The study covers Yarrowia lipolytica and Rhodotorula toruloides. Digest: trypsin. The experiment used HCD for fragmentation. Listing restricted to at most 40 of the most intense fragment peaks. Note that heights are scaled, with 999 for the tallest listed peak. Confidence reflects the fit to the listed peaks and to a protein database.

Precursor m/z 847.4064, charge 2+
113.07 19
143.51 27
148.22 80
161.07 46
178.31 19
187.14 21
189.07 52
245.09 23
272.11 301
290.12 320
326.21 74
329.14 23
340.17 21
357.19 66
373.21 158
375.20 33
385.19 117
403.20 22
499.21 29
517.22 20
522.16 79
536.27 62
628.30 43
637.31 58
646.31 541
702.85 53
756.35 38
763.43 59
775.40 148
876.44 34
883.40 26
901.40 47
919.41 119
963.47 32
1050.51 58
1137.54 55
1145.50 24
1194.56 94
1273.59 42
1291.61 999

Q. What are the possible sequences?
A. GMTLPGSSSTPAAYPEK (0.99)

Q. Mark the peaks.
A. 373.21 is y_3 | 536.27 is y_4 | 775.40 is y_7 | 876.44 is y_8 | 963.47 is y_9 | 1050.51 is y_10 | 1137.54 is y_11 | 1194.56 is y_12 | 1291.61 is y_13 | 646.31 is y_13^2 | 702.85 is y_14^2 | 189.07 is b_2 | 290.12 is b_3 | 403.20 is b_4 | 919.41 is b_10 | 1273.59 is y_13-H2O | 637.31 is y_13-H2O^2 | 272.11 is b_3-H2O | 385.19 is b_4-H2O | 901.40 is b_10-H2O | 161.07 is a_2 | 375.20 is a_4 | 329.14 is internal PGSS | 517.22 is internal PGSSST

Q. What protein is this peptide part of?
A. dihydroxy-acid dehydratase (RHTO0S_01e00188g, A0A061AD56, Rhodotorula toruloides), residues 257 to 273; it is shared, with other genes numbering 3.